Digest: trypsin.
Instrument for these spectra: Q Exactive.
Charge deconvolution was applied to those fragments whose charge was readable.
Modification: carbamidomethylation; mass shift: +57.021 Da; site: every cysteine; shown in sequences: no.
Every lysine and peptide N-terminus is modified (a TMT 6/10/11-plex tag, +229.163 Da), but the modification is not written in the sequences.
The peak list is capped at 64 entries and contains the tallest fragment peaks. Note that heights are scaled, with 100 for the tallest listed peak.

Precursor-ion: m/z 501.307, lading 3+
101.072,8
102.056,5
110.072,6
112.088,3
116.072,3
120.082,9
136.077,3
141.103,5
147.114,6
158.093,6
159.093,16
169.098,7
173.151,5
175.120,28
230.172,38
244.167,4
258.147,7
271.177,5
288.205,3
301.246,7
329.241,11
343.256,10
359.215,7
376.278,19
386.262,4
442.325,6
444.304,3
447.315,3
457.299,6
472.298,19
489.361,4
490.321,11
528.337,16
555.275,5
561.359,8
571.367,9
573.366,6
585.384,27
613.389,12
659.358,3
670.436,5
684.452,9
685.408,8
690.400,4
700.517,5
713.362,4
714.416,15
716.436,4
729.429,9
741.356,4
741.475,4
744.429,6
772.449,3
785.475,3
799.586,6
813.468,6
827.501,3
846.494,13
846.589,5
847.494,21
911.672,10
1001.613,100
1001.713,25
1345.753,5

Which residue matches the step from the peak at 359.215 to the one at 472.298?
Delta = 113.083; match: leucine or isoleucine (L/I) (residue mass 113.084).

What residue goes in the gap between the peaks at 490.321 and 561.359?
The gap equals 71.038 and corresponds to alanine (A), which has a residue mass of 71.037.

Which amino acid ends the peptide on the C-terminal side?
Lysine, symbol K.

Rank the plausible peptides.
ELLVQEANK
Confidence: near certain, 99%
Runners-up: nothing close

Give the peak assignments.
immonium Q 101.07, immonium E 102.06, intact tag 230.17, b1 359.22, y1 376.28, a2 444.30, b2 472.30, y2 490.32, y3 561.36, b3 585.38, b4 684.45, y4 690.40

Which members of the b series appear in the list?
b1, b2, b3 and b4.

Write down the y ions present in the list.
y1, y2, y3 and y4.